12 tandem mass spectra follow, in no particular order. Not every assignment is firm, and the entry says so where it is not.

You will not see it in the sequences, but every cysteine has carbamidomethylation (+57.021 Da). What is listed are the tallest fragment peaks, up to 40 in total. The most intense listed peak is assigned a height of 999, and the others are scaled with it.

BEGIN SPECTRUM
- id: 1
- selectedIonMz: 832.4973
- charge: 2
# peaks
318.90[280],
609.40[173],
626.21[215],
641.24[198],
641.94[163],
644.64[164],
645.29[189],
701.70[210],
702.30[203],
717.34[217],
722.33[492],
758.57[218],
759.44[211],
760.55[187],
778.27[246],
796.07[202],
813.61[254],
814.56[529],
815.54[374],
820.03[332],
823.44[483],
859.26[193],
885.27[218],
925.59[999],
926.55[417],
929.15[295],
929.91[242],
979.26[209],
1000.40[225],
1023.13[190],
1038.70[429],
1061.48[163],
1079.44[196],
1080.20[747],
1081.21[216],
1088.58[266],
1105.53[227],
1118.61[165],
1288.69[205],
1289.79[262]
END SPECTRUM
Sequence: NQGLNVIPQILVVTR
P(correct): 0.60
Labelled peaks: 925.59 [y8] | 722.33 [b7-NH3] | 823.44 [p-H2O++] | 1038.70 [y9] | 926.55 [y8 M+1] | 1289.79 [b12] | 626.21 [b6] | 609.40 [b6-NH3]

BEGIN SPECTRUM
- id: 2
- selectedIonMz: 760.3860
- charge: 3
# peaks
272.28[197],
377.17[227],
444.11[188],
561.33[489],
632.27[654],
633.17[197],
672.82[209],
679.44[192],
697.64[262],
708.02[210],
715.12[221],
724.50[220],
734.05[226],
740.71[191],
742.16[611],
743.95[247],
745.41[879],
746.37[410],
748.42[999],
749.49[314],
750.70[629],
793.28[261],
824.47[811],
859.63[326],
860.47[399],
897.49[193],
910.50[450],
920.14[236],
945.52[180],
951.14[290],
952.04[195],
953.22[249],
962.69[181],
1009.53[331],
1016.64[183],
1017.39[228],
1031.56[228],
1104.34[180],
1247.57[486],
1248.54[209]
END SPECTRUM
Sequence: AVASISAGNDDYVGTLIADAIDK
P(correct): 0.90
Elemental formula: C98H159N25O37 | Cleavages seen: 7 of 22 | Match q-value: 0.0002 | Protein's organism: Ceratopteris richardii | Residues whose order the peaks leave open: A1-D10, D11-V13, G14-L16, D19-A20, D22-K23
Labelled peaks: 745.41 [y7] | 824.47 [b17++] | 632.27 [y6 or b13++] | 561.33 [y5] | 746.37 [y7 M+1] | 1009.53 [b21++] | 697.64 [y13++] | 953.22 [b20++] | 1016.64 [y10]

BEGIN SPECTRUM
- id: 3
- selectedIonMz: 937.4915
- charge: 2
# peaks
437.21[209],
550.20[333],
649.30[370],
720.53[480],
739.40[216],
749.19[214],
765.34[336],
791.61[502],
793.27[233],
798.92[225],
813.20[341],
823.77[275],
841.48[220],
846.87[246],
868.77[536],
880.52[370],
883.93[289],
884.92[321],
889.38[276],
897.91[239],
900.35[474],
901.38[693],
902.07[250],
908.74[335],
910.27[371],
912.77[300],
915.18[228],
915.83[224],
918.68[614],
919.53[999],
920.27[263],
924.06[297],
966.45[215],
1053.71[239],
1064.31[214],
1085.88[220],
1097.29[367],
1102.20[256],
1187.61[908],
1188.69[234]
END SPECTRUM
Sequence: TGNASQKPLSLSGVDFPR
P(correct): 0.60
Labelled peaks: 1187.61 [y11] | 1188.69 [y11 M+1] | 966.45 [b10-H2O]

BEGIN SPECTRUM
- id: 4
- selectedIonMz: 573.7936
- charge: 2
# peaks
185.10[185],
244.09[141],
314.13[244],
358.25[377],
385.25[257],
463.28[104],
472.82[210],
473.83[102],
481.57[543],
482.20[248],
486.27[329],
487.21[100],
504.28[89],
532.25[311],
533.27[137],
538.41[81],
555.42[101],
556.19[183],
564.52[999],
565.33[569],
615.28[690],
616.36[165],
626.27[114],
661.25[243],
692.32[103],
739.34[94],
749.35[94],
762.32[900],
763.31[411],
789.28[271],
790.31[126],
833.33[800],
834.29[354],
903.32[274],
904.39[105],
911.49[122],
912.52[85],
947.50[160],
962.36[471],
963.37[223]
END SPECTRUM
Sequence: ALEAFEQNPK
P(correct): 0.99
Elemental formula: C51H79N13O17 | Cleavages seen: 8 of 9 | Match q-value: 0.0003 | Protein's organism: Ceratopteris richardii | Residues whose order the peaks leave open: P9-K10
Labelled peaks: 564.52 [p-H2O++] | 762.32 [y6] | 833.33 [y7] | 615.28 [y5] | 481.57 [y8++] | 962.36 [y8] | 763.31 [y6 M+1] | 358.25 [y3] | 834.29 [y7 M+1] | 486.27 [y4] | 532.25 [b5] | 903.32 [b8] | 789.28 [b7] | 385.25 [b4] | 314.13 [b3] | 661.25 [b6] | 963.37 [y8 M+1] | 472.82 [y8-H2O++] | 185.10 [b2] | 616.36 [y5 M+1] | 244.09 [y2] | 533.27 [b5 M+1] | 790.31 [b7 M+1] | 904.39 [b8 M+1] | 487.21 [y4 M+1] | 504.28 [a5] | 538.41 [y9++]

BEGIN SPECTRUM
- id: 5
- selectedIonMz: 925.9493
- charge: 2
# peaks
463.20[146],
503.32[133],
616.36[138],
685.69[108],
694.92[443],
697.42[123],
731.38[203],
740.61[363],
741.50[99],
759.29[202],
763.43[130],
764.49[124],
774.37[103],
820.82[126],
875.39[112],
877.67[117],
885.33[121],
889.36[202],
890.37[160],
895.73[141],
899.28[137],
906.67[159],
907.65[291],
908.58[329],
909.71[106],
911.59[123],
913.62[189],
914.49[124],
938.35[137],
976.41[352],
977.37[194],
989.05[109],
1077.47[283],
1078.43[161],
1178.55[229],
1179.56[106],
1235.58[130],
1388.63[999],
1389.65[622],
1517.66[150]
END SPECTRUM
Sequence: WFEPLTTSSADIGAAER
P(correct): 0.99
Elemental formula: C82H123N21O28 | Cleavages seen: 9 of 16 | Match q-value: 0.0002 | Protein's organism: Ceratopteris richardii | Residues whose order the peaks leave open: W1-F2, P4-L5, S9-A10, G13-R17
Labelled peaks: 1388.63 [y14] | 1389.65 [y14 M+1] | 694.92 [y14++] | 976.41 [y10] | 1077.47 [y11] | 1178.55 [y12] | 731.38 [y7] | 889.36 [y9] | 759.29 [y15++] | 977.37 [y10 M+1] | 1078.43 [y11 M+1] | 1517.66 [y15] | 463.20 [b3] | 616.36 [y6] | 503.32 [y5] | 1235.58 [b11] | 875.39 [b7] | 1179.56 [y12 M+1] | 774.37 [b6]

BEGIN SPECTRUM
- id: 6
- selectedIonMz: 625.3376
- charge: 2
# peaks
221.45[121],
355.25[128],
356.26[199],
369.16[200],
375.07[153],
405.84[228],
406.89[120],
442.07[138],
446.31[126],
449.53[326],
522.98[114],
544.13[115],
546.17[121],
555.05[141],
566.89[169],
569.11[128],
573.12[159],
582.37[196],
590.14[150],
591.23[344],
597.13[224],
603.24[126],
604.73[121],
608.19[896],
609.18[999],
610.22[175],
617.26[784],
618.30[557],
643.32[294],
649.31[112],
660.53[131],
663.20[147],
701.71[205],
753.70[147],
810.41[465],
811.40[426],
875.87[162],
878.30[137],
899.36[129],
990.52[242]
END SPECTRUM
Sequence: TCIRTKDLSR
P(correct): 0.90
Elemental formula: C50H92N18O17S | Cleavages seen: 1 of 9 | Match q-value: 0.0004 | Protein's organism: Ceratopteris richardii | Residues whose order the peaks leave open: T1-T5, K6-R10
Labelled peaks: 617.26 [p-NH3++] | 618.30 [y5] | 375.07 [b3 or y3]

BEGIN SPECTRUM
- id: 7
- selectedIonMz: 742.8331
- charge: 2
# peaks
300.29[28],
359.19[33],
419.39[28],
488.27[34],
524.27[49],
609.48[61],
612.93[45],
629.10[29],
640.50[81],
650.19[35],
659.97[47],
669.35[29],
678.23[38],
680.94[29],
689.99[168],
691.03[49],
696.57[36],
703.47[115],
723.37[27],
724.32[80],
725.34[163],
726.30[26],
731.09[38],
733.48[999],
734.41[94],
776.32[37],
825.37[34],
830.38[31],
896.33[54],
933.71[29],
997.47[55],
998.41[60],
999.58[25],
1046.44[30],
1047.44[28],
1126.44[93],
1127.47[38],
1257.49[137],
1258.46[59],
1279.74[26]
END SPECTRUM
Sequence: NLMETAEQEYEK
P(correct): 0.99
Elemental formula: C62H97N15O25S | Cleavages seen: 6 of 11 | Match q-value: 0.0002 | Protein's organism: Ceratopteris richardii | Residues whose order the peaks leave open: N1-L2, E7-E9, Y10-K12
Labelled peaks: 733.48 [p-H2O++] | 1257.49 [y10] | 1126.44 [y9] | 1258.46 [y10 M+1] | 997.47 [y8] | 896.33 [y7] | 678.23 [y5-H2O] | 1127.47 [y9 M+1] | 488.27 [b4] | 825.37 [y6] | 359.19 [b3] | 1046.44 [b9]

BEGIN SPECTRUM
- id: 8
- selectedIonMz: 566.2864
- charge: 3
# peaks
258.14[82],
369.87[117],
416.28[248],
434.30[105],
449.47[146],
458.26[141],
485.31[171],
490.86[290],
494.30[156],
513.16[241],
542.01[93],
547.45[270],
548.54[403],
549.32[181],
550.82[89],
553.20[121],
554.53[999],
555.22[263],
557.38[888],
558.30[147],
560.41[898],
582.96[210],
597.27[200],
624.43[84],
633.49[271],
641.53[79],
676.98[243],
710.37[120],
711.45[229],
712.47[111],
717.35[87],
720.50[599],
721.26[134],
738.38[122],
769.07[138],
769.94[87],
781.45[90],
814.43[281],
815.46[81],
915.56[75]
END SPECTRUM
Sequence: CPSSTAILENAHGLAR
P(correct): 0.99
Elemental formula: C70H117N23O24S | Cleavages seen: 12 of 15 | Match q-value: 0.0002 | Protein's organism: Ceratopteris richardii | Residues whose order the peaks leave open: G13-R16
Labelled peaks: 560.41 [p-H2O+++] | 720.50 [y14++] | 490.86 [y9++] | 633.49 [y12++] | 547.45 [y10++] | 416.28 [y4] | 676.98 [y13++] | 513.16 [y15+++] | 582.96 [y11++] | 769.07 [y15++] | 738.38 [y7] | 553.20 [y5] | 369.87 [y7++] | 434.30 [y8++] | 717.35 [b7] | 624.43 [y6] | 258.14 [b2] | 641.53 [b12++]

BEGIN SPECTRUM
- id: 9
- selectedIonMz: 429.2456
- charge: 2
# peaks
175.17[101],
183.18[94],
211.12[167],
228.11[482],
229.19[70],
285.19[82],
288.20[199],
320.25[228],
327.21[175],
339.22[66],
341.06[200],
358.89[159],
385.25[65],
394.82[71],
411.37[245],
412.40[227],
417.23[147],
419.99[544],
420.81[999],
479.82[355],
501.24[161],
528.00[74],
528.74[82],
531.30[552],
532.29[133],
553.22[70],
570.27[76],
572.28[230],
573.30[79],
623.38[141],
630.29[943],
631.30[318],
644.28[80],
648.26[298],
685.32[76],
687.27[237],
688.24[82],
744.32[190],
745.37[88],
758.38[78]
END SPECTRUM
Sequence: LNVNELR
P(correct): 0.99
Elemental formula: C36H64N12O12 | Cleavages seen: 6 of 6 | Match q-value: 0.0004 | Protein's organism: Ceratopteris richardii | Residues whose order the peaks leave open: none
Labelled peaks: 630.29 [y5] | 531.30 [y4] | 419.99 [p-H2O++] | 228.11 [b2] | 631.30 [y5 M+1] | 288.20 [y2] | 744.32 [y6] | 327.21 [b3] | 211.12 [b2-NH3] | 417.23 [y3] | 532.29 [y4 M+1] | 175.17 [y1] | 745.37 [y6 M+1] | 570.27 [b5] | 553.22 [b5-NH3]

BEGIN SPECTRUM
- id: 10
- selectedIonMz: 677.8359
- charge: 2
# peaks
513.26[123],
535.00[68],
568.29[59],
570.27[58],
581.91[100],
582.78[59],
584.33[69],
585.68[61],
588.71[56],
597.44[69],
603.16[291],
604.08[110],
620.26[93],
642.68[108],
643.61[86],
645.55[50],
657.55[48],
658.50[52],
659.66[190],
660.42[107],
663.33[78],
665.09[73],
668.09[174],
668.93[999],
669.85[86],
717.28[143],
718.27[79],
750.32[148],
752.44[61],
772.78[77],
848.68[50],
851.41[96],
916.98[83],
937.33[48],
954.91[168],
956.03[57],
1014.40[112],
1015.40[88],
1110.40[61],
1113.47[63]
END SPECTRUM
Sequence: QLVYTFPEDSR
P(correct): 0.98
Elemental formula: C61H91N15O20 | Cleavages seen: 5 of 10 | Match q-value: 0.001 | Protein's organism: Ceratopteris richardii | Residues whose order the peaks leave open: Q1-L2, P7-R11
Labelled peaks: 668.93 [p-H2O++] | 603.16 [y5] | 750.32 [y6] | 1014.40 [y8] | 604.08 [y5 M+1] | 851.41 [y7] | 1015.40 [y8 M+1] | 1113.47 [y9] | 752.44 [b6]

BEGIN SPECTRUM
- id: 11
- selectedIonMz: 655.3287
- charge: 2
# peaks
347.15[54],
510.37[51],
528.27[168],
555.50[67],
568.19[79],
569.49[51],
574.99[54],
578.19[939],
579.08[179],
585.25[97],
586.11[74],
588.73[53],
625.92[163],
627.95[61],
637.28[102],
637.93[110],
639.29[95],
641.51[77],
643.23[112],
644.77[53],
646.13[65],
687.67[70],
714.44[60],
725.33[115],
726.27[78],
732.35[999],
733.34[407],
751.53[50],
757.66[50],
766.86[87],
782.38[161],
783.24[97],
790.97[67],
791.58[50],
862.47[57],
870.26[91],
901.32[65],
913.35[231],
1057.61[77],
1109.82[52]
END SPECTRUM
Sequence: VTPVMGFPVESF
P(correct): 0.99
Elemental formula: C62H92N12O17S | Cleavages seen: 5 of 11 | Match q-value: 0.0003 | Protein's organism: Ceratopteris richardii | Residues whose order the peaks leave open: V1-V4, P8-E10, S11-F12
Labelled peaks: 732.35 [b7] | 578.19 [y5] | 733.34 [b7 M+1] | 913.35 [y8] | 579.08 [y5 M+1] | 528.27 [b5] | 782.38 [y7] | 725.33 [y6] | 585.25 [b6] | 783.24 [y7 M+1] | 1057.61 [b10] | 714.44 [b7-H2O] | 510.37 [b5-H2O]

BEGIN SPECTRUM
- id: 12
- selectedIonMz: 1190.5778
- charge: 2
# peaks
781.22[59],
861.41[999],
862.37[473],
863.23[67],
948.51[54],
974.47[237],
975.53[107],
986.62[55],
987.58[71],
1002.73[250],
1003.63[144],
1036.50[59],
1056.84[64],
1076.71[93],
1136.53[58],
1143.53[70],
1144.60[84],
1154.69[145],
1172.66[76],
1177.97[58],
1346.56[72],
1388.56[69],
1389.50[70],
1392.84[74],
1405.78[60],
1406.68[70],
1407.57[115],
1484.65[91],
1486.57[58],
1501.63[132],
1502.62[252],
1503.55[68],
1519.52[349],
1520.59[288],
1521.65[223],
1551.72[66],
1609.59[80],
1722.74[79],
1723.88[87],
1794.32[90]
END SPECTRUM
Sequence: NDFPLANDFGSEVIPGATSLGMK
P(correct): 0.90
Elemental formula: C105H162N26O35S | Cleavages seen: 5 of 22 | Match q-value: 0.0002 | Protein's organism: Ceratopteris richardii | Residues whose order the peaks leave open: N1-F3, P4-A6, N7-F9, G10-V13, P15-K23
Labelled peaks: 861.41 [y9] | 862.37 [y9 M+1] | 1519.52 [b14] | 1520.59 [b14 M+1] | 1502.62 [b14-NH3] | 1002.73 [y20++] | 974.47 [y10] | 1501.63 [b14-H2O] | 975.53 [y10 M+1] | 1723.88 [y17 M+1] | 1722.74 [y17] | 1346.56 [y14] | 1389.50 [b13-NH3] | 1406.68 [b13] | 1388.56 [b13-H2O] | 1503.55 [b14-NH3 M+1]

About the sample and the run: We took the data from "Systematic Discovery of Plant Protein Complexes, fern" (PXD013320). This one is from Ceratopteris richardii. The protease here was trypsin. The peptides were measured on Orbitrap Fusion. MS2 resolution: low (0.5 m/z tolerance).